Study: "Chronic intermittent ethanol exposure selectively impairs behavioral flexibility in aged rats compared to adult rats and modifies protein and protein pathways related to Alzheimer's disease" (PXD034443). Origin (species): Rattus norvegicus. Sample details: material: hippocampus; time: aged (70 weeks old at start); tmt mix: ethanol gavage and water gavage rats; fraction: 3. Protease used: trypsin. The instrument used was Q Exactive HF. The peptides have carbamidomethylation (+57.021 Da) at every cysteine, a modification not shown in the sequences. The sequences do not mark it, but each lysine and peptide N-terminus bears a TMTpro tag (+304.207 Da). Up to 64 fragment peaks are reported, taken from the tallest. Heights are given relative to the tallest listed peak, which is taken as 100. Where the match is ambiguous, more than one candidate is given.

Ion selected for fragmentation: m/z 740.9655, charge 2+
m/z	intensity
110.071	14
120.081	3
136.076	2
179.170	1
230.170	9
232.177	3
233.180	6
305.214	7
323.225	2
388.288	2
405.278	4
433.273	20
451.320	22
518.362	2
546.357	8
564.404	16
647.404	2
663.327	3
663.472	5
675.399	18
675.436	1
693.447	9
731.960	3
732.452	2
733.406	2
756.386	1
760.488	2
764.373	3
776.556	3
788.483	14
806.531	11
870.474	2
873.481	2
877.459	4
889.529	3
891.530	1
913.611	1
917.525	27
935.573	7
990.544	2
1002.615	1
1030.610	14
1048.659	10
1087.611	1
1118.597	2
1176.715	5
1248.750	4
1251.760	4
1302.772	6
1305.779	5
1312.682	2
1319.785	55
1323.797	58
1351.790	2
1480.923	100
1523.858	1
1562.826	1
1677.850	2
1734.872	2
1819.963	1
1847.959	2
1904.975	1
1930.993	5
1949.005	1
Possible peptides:
  QLELELK: 70%
  QLELEIK: 30%
Mass alone cannot separate the I and L versions.
Measured neutral mass: 1479.916 Da
Interpreted peaks, assuming the first: whole tag at 305.214, a1 at 405.278, b1 at 433.273, y1 at 451.320, a2 at 518.362, b2 at 546.357, y2 at 564.404, a3 at 647.404, b3 at 675.399, y3-H2O at 675.436, y3 at 693.447, prec-H2O 2+ at 731.960, prec-NH3 2+ at 732.452, a4 at 760.488, b4 at 788.483, y4 at 806.531, a5 at 889.529, b5 at 917.525, y5 at 935.573, a6 at 1002.615, b6 at 1030.610, y6 at 1048.659, prec at 1480.923